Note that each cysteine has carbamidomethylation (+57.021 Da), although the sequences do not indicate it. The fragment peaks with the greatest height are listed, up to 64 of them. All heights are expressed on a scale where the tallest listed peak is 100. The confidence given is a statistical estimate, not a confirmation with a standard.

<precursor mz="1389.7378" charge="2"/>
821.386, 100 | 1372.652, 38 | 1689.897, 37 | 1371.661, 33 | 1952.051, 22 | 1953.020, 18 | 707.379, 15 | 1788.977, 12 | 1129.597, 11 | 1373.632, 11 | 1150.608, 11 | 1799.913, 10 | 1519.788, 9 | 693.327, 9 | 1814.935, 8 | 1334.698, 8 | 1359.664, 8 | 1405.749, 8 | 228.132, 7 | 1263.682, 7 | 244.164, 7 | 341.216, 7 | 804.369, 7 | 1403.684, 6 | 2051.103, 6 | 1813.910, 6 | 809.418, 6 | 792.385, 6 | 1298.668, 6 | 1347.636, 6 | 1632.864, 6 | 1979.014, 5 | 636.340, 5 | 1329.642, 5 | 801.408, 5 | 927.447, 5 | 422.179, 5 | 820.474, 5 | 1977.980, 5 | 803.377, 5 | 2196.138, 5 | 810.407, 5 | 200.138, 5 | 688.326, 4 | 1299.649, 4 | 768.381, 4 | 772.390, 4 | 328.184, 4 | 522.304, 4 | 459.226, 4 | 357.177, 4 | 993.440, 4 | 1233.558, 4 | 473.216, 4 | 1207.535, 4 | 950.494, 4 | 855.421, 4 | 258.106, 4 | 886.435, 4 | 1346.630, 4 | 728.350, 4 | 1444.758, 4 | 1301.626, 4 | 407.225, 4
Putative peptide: NLLENGSVYVGLNAALCGLIANSLFR (high, 99%)
Molecular formula: C123H200N34O37S; Theoretical neutral mass: 2777.4534 Da; Precursor mass error: +2.7 ppm; Protein match: Transmembrane protein 126A (TMEM126A, Q9H061); Protein's organism: Homo sapiens; Measured neutral mass: 2777.461 Da
Fragment ions: 1689.897: y16; 1952.051: y18; 707.379: y6; 1788.977: y17; 1150.608: y10; 1519.788: y14; 1334.698: y12; 1405.749: y13; 228.132: b2; 1263.682: y11; 341.216: b3; 2051.103: y19; 809.418: b8-H2O; 1632.864: y15; 636.340: y5; 820.474: y7; 810.407: b8-NH3; 200.138: a2; 522.304: y4; 357.177: internal-LEN; 728.350: b7; 1444.758: b14

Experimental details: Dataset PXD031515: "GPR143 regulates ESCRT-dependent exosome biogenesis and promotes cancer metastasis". Species of origin: Homo sapiens. The data come from Q Exactive.